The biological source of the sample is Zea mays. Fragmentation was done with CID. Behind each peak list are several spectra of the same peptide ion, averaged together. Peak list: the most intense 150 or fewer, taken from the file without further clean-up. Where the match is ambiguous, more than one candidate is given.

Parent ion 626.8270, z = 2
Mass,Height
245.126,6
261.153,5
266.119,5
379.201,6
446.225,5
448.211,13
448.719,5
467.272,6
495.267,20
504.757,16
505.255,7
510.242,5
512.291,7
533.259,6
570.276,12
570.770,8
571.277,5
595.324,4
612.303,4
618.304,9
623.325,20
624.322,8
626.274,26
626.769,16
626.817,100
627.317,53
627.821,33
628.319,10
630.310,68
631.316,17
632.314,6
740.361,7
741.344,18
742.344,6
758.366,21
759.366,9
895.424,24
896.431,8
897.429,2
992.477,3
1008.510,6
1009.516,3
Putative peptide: IMIHQPSGGAGGK (high, 99%)
Modified residues: none
Formula: C53H89N17O16S
Bond coverage: 8 of 12
Ions assigned: 245.13: b2 | 261.15: y3 | 266.12: int HQ | 379.20: int IHQ | 446.23: y6 | 448.21: y10++ | 448.72: y10++ isotope | 467.27: a4 | 495.27: b4 | 504.76: y11++ | 505.26: y11++ isotope | 510.24: int MIHQ | 533.26: y7 | 570.28: y12++ | 570.77: y12++ isotope | 571.28: y12++ 2nd isotope | 595.32: a5 | 612.30: y8-H2O | 618.30: p-NH3++ | 623.33: b5 | 624.32: b5 isotope | 626.82: p++ | 627.32: p++ isotope | 627.82: p++ 2nd isotope | 628.32: p++ 3rd isotope | 630.31: y8 | 631.32: y8 isotope | 632.31: y8 2nd isotope | 740.36: y9-H2O | 741.34: y9-NH3 | 742.34: y9-NH3 isotope | 758.37: y9 | 759.37: y9 isotope | 895.42: y10 | 896.43: y10 isotope | 897.43: y10 2nd isotope | 992.48: b10 | 1008.51: y11 | 1009.52: y11 isotope